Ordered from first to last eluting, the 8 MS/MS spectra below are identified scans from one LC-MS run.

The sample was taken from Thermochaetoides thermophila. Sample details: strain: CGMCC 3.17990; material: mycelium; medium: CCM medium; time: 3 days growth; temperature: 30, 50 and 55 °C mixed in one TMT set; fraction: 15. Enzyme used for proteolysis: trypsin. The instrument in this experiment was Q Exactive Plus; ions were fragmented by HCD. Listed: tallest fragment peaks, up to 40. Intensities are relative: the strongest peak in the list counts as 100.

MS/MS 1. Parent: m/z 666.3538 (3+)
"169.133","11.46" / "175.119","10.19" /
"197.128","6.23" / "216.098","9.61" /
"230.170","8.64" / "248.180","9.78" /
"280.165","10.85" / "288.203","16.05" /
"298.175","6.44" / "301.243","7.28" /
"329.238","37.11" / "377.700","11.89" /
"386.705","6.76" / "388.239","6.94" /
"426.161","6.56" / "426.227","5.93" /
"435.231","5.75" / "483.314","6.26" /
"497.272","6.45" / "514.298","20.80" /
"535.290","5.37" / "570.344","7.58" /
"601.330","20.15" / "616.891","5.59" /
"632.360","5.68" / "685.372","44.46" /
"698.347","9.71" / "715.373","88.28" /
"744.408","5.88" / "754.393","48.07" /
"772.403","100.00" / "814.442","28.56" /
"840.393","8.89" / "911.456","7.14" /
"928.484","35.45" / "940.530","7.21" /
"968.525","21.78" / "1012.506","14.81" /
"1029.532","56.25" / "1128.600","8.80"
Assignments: 169.133 internal-PV-CO; 175.119 y1; 197.128 internal-PV; 216.098 internal-TN; 230.170 whole tag; 280.165 internal-PVT-H2O; 288.203 y2; 298.175 internal-PVT; 301.243 a1; 329.238 b1; 483.314 b3; 497.272 y4-NH3; 514.298 y4; 570.344 b4; 601.330 y5; 685.372 b5; 698.347 y6-NH3; 715.373 y6; 744.408 a6; 754.393 b6-H2O; 772.403 b6; 814.442 y7; 911.456 y8-NH3; 928.484 y8; 940.530 a8; 968.525 b8; 1012.506 y9-NH3; 1029.532 y9; 1128.600 y10
Candidate: (+229.16)-VPGSN(+0.98)SPVTNVNSPEIR (confidence 99%)
Modified residues: a TMT 6/10/11-plex tag on the N-terminus and deamidation on N5 | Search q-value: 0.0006 | Measured neutral mass: 1996.040 Da

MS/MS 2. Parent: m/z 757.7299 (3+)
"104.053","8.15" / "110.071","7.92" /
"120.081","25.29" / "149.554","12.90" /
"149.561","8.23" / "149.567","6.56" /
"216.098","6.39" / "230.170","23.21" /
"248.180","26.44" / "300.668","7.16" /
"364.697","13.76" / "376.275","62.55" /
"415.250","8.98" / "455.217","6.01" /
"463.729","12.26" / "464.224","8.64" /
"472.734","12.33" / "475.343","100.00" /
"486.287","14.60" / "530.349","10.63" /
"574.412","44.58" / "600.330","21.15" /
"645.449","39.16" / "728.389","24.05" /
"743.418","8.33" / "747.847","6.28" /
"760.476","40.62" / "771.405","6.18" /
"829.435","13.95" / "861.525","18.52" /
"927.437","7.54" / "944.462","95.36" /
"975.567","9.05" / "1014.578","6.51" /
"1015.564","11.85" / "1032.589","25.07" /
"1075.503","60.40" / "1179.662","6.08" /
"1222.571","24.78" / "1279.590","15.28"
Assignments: 104.053 imm(M); 120.081 imm(F); 216.098 internal-NT; 230.170 whole tag; 376.275 y1; 415.250 b2; 475.343 y2; 486.287 b3; 574.412 y3; 600.330 b4; 645.449 y4; 728.389 b5; 760.476 y5; 829.435 b6; 861.525 y6; 927.437 b7-NH3; 944.462 b7; 975.567 y7; 1014.578 y8-H2O; 1015.564 y8-NH3; 1032.589 y8; 1179.662 y9
Candidate: (+229.16)-ANANQTDM(+15.99)FGNTDAVVK(+229.16) via the M+1 peak (confidence 90%)
Modified residues: a TMT 6/10/11-plex tag on the N-terminus, oxidation on M8 and a TMT 6/10/11-plex tag on K17 | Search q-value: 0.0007 | Measured neutral mass: 2270.168 Da (M+1 peak)

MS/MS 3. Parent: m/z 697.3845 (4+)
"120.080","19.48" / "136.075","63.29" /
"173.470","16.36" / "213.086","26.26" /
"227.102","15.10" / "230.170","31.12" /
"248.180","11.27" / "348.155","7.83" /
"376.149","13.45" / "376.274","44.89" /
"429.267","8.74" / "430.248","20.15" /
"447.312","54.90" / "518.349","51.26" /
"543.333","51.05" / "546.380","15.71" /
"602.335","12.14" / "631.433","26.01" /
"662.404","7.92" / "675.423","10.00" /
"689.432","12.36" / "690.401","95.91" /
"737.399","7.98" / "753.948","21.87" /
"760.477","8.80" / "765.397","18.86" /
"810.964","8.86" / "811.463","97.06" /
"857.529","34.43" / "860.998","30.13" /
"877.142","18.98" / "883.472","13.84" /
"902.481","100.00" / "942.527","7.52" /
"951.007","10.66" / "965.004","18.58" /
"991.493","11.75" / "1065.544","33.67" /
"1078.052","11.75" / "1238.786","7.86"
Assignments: 120.080 imm(F); 136.075 imm(Y); 213.086 internal-PD; 227.102 internal-PE; 230.170 whole tag; 376.149 internal-PDY; 376.274 y1; 429.267 y6^2+; 430.248 b2; 447.312 y2; 518.349 y3; 543.333 b3; 602.335 internal-N(+0.98)EK(+229.16); 631.433 y4; 662.404 a4; 689.432 y8^2+; 690.401 b4; 753.948 y9^2+; 760.477 y5; 765.397 internal-N(+0.98)EK(+229.16)Y; 811.463 y10^2+; 857.529 y6; 860.998 y11^2+; 883.472 b11^2+; 902.481 b6; 942.527 y12^2+; 965.004 b12^2+; 1065.544 b7; 1078.052 b14^2+
Candidate: (+229.16)-AEIFPDYVN(+0.98)EK(+229.16)YPELAAK(+229.16) via the M+1 peak (confidence 90%)
Modified residues: a TMT 6/10/11-plex tag on the N-terminus, deamidation on N9, a TMT 6/10/11-plex tag on K11 and a TMT 6/10/11-plex tag on K18 | Measured neutral mass: 2785.509 Da (M+1 peak)

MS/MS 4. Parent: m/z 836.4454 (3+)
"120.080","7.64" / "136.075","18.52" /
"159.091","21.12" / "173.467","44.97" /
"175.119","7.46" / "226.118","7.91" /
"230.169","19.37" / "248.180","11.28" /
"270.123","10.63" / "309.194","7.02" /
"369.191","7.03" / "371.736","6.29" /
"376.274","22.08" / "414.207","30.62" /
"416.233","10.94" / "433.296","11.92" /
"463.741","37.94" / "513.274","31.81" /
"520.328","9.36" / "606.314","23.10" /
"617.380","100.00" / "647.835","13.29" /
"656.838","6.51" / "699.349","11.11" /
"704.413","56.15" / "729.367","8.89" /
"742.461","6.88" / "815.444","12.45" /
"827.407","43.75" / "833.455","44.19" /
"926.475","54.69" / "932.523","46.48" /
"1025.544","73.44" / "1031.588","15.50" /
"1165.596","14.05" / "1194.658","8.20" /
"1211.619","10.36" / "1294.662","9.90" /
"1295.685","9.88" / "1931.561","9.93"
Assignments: 136.075 imm(Y); 159.091 imm(W); 226.118 internal-APG; 230.169 whole tag; 309.194 y4^2+; 376.274 y1; 416.233 b2; 433.296 y2; 520.328 y3; 617.380 y4; 699.349 b5; 704.413 y5; 815.444 y6-H2O; 827.407 b6; 833.455 y6; 926.475 b7; 932.523 y7; 1025.544 b8; 1031.588 y8; 1194.658 y9; 1211.619 b9; 1294.662 b10-H2O
Candidate: (+229.16)-DAPGEQVVWTYVVESPSGK(+229.16) via the M+1 peak (confidence 99%)
Modified residues: a TMT 6/10/11-plex tag on the N-terminus and a TMT 6/10/11-plex tag on K19 | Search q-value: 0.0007 | Measured neutral mass: 2506.314 Da (M+1 peak)

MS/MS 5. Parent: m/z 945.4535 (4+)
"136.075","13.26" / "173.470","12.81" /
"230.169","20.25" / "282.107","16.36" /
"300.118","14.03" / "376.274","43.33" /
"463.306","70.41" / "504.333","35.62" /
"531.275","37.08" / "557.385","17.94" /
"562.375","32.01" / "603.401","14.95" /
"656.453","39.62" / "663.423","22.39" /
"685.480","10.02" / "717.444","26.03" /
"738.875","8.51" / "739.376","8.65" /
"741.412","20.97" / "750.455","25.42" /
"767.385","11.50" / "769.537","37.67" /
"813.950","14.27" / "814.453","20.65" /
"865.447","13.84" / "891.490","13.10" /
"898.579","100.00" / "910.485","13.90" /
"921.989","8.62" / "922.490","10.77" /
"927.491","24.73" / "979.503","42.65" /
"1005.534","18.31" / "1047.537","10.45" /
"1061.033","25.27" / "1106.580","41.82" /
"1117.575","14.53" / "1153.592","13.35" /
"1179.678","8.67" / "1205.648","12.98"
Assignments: 136.075 imm(Y); 230.169 whole tag; 376.274 y1; 463.306 y2; 531.275 b2; 562.375 y3; 663.423 y4; 738.875 b10^2+; 739.376 b10^2+ M+1; 741.412 b4; 750.455 y5; 767.385 b11^2+; 865.447 b13^2+; 910.485 y6; 921.989 b14^2+; 922.490 b14^2+ M+1; 927.491 b5; 979.503 b15^2+; 1061.033 b16^2+; 1117.575 b17^2+; 1153.592 b7
Candidate: (+229.16)-WDPIWPESHVGPVIDYLADC(+57.02)N(+0.98)GDC(+57.02)STVSK(+229.16) via the M+2 peak (confidence 85%) or other (confidence 15%)
Modified residues: a TMT 6/10/11-plex tag on the N-terminus, carbamidomethylation on C20, deamidation on N21, carbamidomethylation on C24 and a TMT 6/10/11-plex tag on K29 | Measured neutral mass: 3777.785 Da (M+2 peak)

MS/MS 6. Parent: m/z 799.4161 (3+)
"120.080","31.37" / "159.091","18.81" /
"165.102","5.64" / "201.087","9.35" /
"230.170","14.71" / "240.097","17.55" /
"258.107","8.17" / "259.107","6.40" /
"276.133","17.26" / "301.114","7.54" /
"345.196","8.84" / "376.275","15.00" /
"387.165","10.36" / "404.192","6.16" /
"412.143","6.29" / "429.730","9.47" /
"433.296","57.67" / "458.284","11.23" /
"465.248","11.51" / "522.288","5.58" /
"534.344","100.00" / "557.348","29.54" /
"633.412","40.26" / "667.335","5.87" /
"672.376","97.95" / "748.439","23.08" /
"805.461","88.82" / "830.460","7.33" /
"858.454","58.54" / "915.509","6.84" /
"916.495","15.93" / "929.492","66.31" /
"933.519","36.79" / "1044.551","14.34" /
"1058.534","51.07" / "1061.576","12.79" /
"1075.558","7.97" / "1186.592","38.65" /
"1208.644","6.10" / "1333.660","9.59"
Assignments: 120.080 imm(F); 159.091 imm(W); 201.087 internal-AE; 230.170 whole tag; 240.097 internal-EQ-H2O; 258.107 internal-EQ; 276.133 internal-QF; 301.114 internal-QGD; 345.196 b1; 376.275 y1; 387.165 internal-WAE; 404.192 internal-QFQ; 433.296 y2; 458.284 b2; 522.288 y8-H2O^2+; 534.344 y3; 557.348 b3; 633.412 y4; 672.376 b4; 748.439 y5; 805.461 y6; 830.460 a5; 858.454 b5; 915.509 y7-H2O; 916.495 y7-NH3; 929.492 b6; 933.519 y7; 1044.551 y8-NH3; 1058.534 b7; 1061.576 y8; 1186.592 b8; 1208.644 y9; 1333.660 b9
Candidate: (+229.16)-DLVDWAEQFQQGDVTGK(+229.16) via the M+2 peak (confidence 99%)
Modified residues: a TMT 6/10/11-plex tag on the N-terminus and a TMT 6/10/11-plex tag on K17 | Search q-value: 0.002 | Measured neutral mass: 2395.226 Da (M+2 peak)

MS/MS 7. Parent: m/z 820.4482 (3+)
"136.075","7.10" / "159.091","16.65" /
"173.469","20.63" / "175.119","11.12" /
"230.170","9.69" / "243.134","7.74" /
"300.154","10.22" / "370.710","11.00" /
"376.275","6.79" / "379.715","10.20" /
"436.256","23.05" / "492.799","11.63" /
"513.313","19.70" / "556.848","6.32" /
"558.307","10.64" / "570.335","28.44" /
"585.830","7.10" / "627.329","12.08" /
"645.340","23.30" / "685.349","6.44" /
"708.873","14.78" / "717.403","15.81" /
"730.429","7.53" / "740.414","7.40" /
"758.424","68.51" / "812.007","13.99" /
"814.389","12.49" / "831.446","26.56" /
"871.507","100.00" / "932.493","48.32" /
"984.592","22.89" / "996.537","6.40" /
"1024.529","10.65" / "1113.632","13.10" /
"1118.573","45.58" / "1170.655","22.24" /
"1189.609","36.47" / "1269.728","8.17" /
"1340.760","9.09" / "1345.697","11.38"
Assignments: 159.091 imm(W); 175.119 y1; 230.170 whole tag; 243.134 internal-IE; 300.154 internal-IEG; 513.313 y4; 558.307 b3; 570.335 y5; 627.329 b4-H2O; 645.340 b4; 717.403 y6; 730.429 a5; 740.414 b5-H2O; 758.424 b5; 831.446 y7; 871.507 b6; 932.493 y8; 984.592 b7; 1113.632 b8; 1118.573 y9; 1170.655 b9; 1189.609 y10; 1269.728 b10; 1340.760 b11; 1345.697 y12
Candidate: (+229.16)-EAQSLLIEGVAWTNFGPQLR via the M+1 peak (confidence 99%)
Modified residues: a TMT 6/10/11-plex tag on the N-terminus | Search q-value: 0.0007 | Measured neutral mass: 2458.323 Da (M+1 peak)

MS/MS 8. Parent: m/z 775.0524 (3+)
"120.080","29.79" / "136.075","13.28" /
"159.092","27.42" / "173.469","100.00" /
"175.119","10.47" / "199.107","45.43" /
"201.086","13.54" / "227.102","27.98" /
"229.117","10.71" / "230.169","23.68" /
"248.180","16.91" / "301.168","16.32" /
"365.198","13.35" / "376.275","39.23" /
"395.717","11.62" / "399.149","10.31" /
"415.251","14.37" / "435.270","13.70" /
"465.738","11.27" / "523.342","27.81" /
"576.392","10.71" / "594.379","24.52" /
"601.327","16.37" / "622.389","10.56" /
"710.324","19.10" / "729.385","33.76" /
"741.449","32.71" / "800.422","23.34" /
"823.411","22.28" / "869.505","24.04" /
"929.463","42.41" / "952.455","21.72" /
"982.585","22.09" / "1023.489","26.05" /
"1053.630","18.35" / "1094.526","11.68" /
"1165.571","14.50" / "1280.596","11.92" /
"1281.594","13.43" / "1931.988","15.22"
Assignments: 120.080 imm(F); 159.092 imm(W); 175.119 y1; 230.169 whole tag; 415.251 b2; 435.270 y3; 601.327 b3; 710.324 y5; 729.385 b4; 800.422 b5; 823.411 y6; 929.463 b6; 952.455 y7; 1023.489 y8; 1094.526 y9; 1165.571 y10; 1280.596 y11; 1281.594 y11 M+1
Candidate: (+229.16)-NAWQAEIDAAAELC(+57.02)DFLR via the M+1 peak (confidence 99%)
Modified residues: a TMT 6/10/11-plex tag on the N-terminus and carbamidomethylation on C14 | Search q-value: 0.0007 | Measured neutral mass: 2322.135 Da (M+1 peak)